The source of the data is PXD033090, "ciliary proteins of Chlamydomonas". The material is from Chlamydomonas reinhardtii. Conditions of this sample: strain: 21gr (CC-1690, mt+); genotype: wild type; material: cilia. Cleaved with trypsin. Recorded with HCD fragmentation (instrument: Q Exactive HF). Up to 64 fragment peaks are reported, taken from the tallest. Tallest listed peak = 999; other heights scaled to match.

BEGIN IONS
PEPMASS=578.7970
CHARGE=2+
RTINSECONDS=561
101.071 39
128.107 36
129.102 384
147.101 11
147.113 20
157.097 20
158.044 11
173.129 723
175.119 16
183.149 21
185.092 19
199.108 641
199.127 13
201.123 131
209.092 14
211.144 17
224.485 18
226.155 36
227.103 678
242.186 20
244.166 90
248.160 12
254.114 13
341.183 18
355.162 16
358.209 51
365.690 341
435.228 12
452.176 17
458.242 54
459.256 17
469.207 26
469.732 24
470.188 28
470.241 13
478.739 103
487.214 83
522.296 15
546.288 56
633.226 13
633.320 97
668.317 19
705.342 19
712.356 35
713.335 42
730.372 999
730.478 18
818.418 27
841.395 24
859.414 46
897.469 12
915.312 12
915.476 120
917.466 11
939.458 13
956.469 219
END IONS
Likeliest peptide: TVPEPSSTNPK, probability 0.99
PTMs: none
Precursor mass error: +2.0 ppm
Matched intensity: 87%
Protein: Cilia- and flagella-associated protein 52 (CHLRE_12g489750v5, A0A2K3D260)
Location: 267-277
Stretches of unproven order: T1-V2
Fragment matches: 147.113 [y1]; 244.166 [y2]; 358.209 [y3]; 459.256 [y4]; 546.288 [y5]; 633.320 [y6]; 730.372 [y7]; 365.690 [y7²⁺]; 859.414 [y8]; 956.469 [y9]; 478.739 [y9²⁺]; 201.123 [b2]; 129.102 [y1-H2O]; 226.155 [y2-H2O]; 341.183 [y3-NH3]; 712.356 [y7-H2O]; 469.732 [y9-H2O²⁺]; 173.129 [a2]; 157.097 [internal PS-CO]; 185.092 [internal PS]; 199.108 [internal PE-CO]; 209.092 [internal PE-H2O]; 227.103 [internal PE]; 487.214 [internal PSSTN]